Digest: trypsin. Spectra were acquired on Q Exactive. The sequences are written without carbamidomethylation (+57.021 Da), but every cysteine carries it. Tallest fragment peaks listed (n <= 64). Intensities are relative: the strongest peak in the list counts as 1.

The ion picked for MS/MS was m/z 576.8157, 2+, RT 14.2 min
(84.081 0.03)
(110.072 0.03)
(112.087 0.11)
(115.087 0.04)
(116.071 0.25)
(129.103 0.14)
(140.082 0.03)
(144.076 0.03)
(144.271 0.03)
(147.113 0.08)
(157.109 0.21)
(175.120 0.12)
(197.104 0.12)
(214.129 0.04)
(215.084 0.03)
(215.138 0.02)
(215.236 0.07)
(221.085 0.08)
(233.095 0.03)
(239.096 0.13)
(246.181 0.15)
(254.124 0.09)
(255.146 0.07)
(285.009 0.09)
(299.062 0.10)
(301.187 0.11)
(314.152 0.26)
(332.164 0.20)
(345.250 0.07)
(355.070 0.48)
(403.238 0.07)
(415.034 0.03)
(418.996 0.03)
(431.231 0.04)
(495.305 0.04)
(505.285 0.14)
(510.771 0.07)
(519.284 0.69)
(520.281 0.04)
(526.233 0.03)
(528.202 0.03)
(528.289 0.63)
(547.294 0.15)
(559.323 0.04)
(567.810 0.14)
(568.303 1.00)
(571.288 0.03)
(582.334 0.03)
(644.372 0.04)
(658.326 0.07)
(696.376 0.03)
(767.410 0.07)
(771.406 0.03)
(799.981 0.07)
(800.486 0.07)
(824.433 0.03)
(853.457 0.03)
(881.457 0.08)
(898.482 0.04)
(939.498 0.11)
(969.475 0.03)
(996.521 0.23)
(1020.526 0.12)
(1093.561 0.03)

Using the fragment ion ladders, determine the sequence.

Precursor m/z 576.8157, charge 2+, neutral mass 1151.617 Da.

Here is the y series, read from the C-terminus and starting from water plus a proton (19.018):
y1 116.071: +97.053 = P
y? 571.288: +455.217 = a gap, left open
y? 658.326: +87.038 = S
y? 771.406: +113.080 = L/I
y? 939.498: +168.092 = a mass that would fit A + P
y? 996.521: +57.023 = G
Whole peptide (MH+) minus the last y ion: 156.10 = R

Here is the b series, read from the N-terminus and starting from a proton (1.007):
b2 214.129: +213.122 = a mass that would fit G + R, or N + V
b? 495.305: +281.176 = a gap, left open
b? 582.334: +87.029 = S
b? 696.376: +114.042 = perhaps N, or G + G
b? 767.410: +71.034 = A
b? 824.433: +57.023 = G
b? 881.457: +57.024 = G
The last b ion falls 253.16 short of MH+ minus water, which corresponds to a mass that would fit P + R

From b 881.457, y 116.071 and the neutral mass: 156.10 = R

That gives RG[168.092 Da]LS[114.042 Da]AGGRP; these steps do not settle the rest. Leu and Ile weigh the same, so both are written L.

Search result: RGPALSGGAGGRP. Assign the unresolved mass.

- PA: calculated 168.090, observed 168.092
- GG: calculated 114.043, observed 114.042
Whole peptide: calculated 1151.616 Da, measured 1151.617.

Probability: 0.99
Assignments:
- 112.087: immonium R-NH3
- 116.071: y1
- 197.104: b2-NH3
- 214.129: b2
- 255.146: y2-NH3
- 495.305: b5
- 510.771: b12-NH3^2
- 519.284: b12^2
- 567.810: precursor-H2O^2
- 568.303: precursor-NH3^2
- 571.288: y7
- 582.334: b6
- 658.326: y8
- 696.376: b8
- 767.410: b9
- 771.406: y9
- 824.433: b10
- 853.457: a11
- 881.457: b11
- 939.498: y11
- 996.521: y12
- 1020.526: b12-NH3